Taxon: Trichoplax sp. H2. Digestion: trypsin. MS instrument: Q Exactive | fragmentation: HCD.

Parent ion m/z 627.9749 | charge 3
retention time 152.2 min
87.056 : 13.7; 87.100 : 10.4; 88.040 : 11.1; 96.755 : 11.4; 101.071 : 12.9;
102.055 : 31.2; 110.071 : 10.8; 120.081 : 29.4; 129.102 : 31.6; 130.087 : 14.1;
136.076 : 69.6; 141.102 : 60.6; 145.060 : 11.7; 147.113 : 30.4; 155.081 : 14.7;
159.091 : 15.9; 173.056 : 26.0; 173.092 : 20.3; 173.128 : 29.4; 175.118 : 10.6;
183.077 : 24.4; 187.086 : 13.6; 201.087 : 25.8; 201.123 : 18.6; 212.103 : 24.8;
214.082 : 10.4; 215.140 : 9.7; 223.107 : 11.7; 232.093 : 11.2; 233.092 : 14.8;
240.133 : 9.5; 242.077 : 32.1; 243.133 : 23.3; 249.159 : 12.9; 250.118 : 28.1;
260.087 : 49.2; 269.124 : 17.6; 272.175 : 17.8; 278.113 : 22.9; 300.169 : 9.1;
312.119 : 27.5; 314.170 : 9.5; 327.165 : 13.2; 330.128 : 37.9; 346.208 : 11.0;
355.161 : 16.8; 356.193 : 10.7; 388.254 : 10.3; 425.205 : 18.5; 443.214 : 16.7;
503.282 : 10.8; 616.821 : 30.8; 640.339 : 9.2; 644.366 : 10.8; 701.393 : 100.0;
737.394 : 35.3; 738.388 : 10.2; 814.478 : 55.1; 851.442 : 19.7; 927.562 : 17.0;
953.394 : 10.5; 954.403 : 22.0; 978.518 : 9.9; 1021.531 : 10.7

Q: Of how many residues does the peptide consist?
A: Peptide length = 17 residues.

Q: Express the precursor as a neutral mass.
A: 1880.903 Da [(m/z − 1.00728) × 3].

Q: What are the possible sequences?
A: DGSIYNPNGINPHDLQK
Estimated probability: 99%
Close rivals: none close

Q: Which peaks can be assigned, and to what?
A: 136.076 (immonium Y), 260.087 (b3), 737.394 (y6), 242.077 (b3-H2O), 129.102 (y1-H2O), 616.821 (y11(2+)), 147.113 (y1), 173.056 (b2), 851.442 (y7), 269.124 (internal-PNG), 355.161 (b4-H2O), 130.087 (y1-NH3), 87.056 (immonium N), 101.071 (immonium Q), 145.060 (a2), 232.093 (a3), 88.040 (a1), 110.071 (immonium H), 503.282 (y4), 388.254 (y3), 640.339 (y5)
Likely also present: EAELLGANLQAK (2+, m/z 628.85): 201.087 (b2), 330.128 (b3), 346.208 (y3), 443.214 (b4), 701.393 (y7), 814.478 (y8), 927.562 (y9)